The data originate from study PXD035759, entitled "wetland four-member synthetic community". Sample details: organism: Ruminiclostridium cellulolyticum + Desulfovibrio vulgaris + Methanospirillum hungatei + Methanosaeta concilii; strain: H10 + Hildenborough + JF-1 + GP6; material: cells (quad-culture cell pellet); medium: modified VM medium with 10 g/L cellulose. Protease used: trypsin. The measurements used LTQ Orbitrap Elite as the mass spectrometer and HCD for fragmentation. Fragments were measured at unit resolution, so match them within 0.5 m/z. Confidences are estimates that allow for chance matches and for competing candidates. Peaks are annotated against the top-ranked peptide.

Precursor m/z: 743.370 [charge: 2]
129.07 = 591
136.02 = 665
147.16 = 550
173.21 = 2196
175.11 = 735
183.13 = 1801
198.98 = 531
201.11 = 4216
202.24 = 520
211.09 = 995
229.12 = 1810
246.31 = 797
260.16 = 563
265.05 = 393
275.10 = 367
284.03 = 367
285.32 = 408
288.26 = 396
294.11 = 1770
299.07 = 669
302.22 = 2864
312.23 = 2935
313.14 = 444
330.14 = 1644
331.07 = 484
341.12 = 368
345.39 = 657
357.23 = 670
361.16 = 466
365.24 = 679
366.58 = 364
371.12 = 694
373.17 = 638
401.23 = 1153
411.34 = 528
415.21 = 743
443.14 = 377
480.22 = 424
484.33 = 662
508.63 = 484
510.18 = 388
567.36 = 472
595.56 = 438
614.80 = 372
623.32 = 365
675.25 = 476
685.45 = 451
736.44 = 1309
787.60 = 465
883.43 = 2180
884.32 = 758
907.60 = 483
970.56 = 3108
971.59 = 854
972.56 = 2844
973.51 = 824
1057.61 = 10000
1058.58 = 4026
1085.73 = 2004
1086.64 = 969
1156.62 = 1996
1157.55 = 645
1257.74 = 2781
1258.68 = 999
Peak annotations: y1 +R at 175.11, y2 +A at 246.31, y3 +V at 345.39, y6 +NNY at 736.44, y7 +F at 883.43, y8 +S at 970.56, y9 +S at 1057.61, y10 +V at 1156.62, y11 +T at 1257.74, b2 +EV at 229.12, b3 +T at 330.14, b2-H2O at 211.09, b3-H2O at 312.23, b4-H2O at 411.34, a2 at 201.11, a3 at 302.22, a4 at 401.23, imm. Y at 136.02, y7 M+1 at 884.32, y8 M+1 at 971.59, y9 M+1 at 1058.58, y10 M+1 at 1157.55, y11 M+1 at 1258.68
Candidate: EVTVSSFNNYVAR (confidence 99%)
Calculated monoisotopic mass: 1484.7260 Da; Explained intensity: 62%; Protein: Na-Ca exchanger/integrin-beta4 (Ccel_2489, B8I652); Species: Ruminiclostridium cellulolyticum